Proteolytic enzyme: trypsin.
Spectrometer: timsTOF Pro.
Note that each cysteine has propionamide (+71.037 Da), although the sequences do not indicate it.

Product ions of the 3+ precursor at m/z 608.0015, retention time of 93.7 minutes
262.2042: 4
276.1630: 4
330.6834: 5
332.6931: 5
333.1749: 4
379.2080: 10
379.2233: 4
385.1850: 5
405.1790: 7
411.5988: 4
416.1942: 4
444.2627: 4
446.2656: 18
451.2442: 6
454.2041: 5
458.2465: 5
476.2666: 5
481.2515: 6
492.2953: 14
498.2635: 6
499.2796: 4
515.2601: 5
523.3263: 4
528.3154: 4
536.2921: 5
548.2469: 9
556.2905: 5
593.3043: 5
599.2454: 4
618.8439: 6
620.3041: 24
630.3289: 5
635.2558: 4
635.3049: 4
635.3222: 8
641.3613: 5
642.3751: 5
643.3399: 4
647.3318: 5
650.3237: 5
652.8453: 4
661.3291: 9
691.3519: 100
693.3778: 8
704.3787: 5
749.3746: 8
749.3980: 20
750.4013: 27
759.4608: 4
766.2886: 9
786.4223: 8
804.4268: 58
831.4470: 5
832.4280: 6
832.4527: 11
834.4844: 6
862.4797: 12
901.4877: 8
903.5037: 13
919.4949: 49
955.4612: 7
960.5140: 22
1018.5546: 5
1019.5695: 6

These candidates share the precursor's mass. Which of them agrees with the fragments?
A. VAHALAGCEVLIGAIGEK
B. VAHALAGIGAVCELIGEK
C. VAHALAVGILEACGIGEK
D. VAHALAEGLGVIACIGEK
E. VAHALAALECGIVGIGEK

Answer: D
Series b and y, matched ions: 5 for A, 6 for B, 5 for C, 14 for D and 5 for E.

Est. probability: 99%
Fragment matches:
y3	333.1749
b4	379.2080
int ACIG	416.1942
y4	446.2656
b10-18^2	451.2442
b5	492.2953
y5	620.3041
y12^2	630.3289
y6	691.3519
b8	749.3980
y7-18	786.4223
y7	804.4268
a9	834.4844
b9	862.4797
b10-18	901.4877
y8	903.5037
b10	919.4949
y9	960.5140
b11	1018.5546